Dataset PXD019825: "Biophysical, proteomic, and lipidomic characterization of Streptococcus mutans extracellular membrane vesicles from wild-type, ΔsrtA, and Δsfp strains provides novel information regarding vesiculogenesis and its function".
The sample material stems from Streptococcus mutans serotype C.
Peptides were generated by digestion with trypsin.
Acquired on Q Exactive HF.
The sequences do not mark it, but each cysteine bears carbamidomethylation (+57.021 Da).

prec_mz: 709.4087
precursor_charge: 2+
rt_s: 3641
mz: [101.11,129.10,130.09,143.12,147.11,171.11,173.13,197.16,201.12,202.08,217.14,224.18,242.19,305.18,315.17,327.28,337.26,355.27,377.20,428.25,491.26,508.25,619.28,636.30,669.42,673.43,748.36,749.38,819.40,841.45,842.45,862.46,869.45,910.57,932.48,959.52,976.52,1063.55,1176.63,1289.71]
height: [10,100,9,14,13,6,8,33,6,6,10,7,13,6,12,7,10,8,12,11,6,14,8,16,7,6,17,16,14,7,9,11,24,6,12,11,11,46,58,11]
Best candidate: KIISNLLQMTEK (0.99)
PTMs: none; Formula: C62H112N16O19S; Calculated monoisotopic mass: 1416.8010 Da; Error: +1.3 ppm; Matched intensity: 70%; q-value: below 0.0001
Interpreted peaks: 129.10 y1-18, 1176.63 y10, 1063.55 y9, 749.38 y6, 636.30 y5, 508.25 y4, 242.19 b2, 147.11 y1, 377.20 y3, 315.17 internal-ISN, 976.52 y8, 428.25 internal-IISN, 1289.71 y11, 862.46 y7, 337.26 b3-18, 101.11 a1, 130.09 y1-17, 619.28 y5-17, 355.27 b3, 173.13 internal-IS-28, 224.18 b2-18, 327.28 a3, 202.08 internal-SN, 201.12 internal-IS, 910.57 b8